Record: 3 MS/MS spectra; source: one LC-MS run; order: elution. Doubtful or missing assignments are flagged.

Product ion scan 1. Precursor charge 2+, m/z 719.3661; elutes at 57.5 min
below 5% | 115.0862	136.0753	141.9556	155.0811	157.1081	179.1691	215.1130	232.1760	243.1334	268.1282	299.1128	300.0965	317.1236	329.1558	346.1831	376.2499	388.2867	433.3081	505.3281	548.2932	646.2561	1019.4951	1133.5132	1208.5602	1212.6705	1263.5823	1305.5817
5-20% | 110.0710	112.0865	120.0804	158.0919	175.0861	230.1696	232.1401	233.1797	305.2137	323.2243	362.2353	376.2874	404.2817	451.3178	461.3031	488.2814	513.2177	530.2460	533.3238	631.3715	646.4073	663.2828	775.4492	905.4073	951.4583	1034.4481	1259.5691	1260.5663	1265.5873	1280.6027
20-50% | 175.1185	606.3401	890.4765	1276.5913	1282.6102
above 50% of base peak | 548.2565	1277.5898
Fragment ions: 175.12 [y1 +R] | 232.14 [y2 +G] | 346.18 [y3 +N] | 548.26 [y4 +W[+15.9949]] | 663.28 [y5 +D] | 905.41 [y7 +LE] | 1034.45 [y8 +E] | 404.28 [b1 +[+304.2071]-V] | 533.32 [b2 +E] | 646.41 [b3 +L] | 775.45 [b4 +E] | 890.48 [b5 +D] | 157.11 [y1-H2O] | 158.09 [y1-NH3] | 215.11 [y2-NH3] | 329.16 [y3-NH3] | 530.25 [y4-H2O] | 646.26 [y5-NH3] | 376.29 [a1] | 505.33 [a2] | 112.09 [immonium R-NH3] | 305.21 [whole tag]
Rank 1: [+304.2071]-VELEDW[+15.9949]NGR (highly likely)
Monoisotopic mass: 1436.7220 Da | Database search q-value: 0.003 | From protein: Fibrinogen gamma chain (FGG, P02679) | Species: Homo sapiens

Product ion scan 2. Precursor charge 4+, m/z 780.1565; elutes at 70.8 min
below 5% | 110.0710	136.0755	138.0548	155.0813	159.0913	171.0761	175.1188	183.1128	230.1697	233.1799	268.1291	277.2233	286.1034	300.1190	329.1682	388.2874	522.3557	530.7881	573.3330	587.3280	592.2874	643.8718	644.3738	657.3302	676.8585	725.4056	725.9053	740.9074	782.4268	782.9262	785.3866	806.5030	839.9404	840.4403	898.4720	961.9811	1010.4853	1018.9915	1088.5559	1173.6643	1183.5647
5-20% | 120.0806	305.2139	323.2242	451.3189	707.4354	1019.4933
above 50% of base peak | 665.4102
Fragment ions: 451.32 [y1 +K[+304.2071]] | 522.36 [y2 +A] | 707.44 [y4 +GQ] | 806.50 [y5 +V] | 530.79 [b7^2] | 1173.66 [b8 +I] | 587.33 [b8^2] | 643.87 [b9^2 +I] | 725.41 [b10^2 +Y] | 782.43 [b11^2 +N] | 839.94 [b12^2 +N[+0.9840]] | 1018.99 [b15^2 +NED] | 1010.49 [b15-NH3^2] | 120.08 [immonium F] | 136.08 [immonium Y] | 305.21 [whole tag] | 644.37 [b9^2+i] | 725.91 [b10^2+i] | 782.93 [b11^2+i] | 840.44 [b12^2+i] | 1019.49 [b15^2+i]
Rank 1: [+304.2071]-TSRPENAIIYNN[+0.9840]NEDFQVGQAK[+304.2071] (more likely than not) or [+304.2071]-TSRPENAIIYN[+0.9840]NNEDFQVGQAK[+304.2071] (less likely) or [+304.2071]-TSRPENAIIYNNN[+0.9840]EDFQVGQAK[+304.2071] (less likely)
The peaks do not settle the modification site.
From protein: Transketolase (TKT, P29401) | Species: Homo sapiens

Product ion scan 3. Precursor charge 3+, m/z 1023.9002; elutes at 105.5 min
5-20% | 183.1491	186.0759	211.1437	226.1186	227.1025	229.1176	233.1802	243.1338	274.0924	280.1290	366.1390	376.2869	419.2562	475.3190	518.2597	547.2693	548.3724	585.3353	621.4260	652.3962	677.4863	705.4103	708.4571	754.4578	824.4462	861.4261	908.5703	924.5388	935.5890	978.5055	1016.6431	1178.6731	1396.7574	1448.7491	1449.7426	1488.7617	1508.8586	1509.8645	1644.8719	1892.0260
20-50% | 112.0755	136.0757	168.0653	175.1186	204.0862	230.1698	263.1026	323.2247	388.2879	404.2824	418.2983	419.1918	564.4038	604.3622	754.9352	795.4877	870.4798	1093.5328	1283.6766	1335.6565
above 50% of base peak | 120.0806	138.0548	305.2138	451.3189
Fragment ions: 451.32 [y1 +K[+304.2071]] | 564.40 [y2 +L] | 621.43 [y3 +G] | 708.46 [y4 +S] | 795.49 [y5 +S] | 908.57 [y6 +I] | 1508.86 [y12] | 754.94 [y12^2] | 475.32 [b2 +[+304.2071]-GI] | 604.36 [b3 +E] | 705.41 [b4 +T] | 978.51 [b7 +GSE] | 1093.53 [b8 +D] | 1335.66 [b10 +LE] | 1448.75 [b11 +I] | 120.08 [immonium F] | 305.21 [whole tag] | 1449.74 [b11+i] | 1509.86 [y12+i]
Rank 1: [+304.2071]-GIETGSEDLEILPN[+0.9840]GLAFISSGLK[+304.2071] (highly likely)
Monoisotopic mass: 3068.6778 Da | From protein: Serum paraoxonase/arylesterase 1 (PON1, P27169) | Species: Homo sapiens

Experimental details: Sample from Homo sapiens. Cleavage enzyme: trypsin. These are HCD spectra acquired on Orbitrap Exploris 480.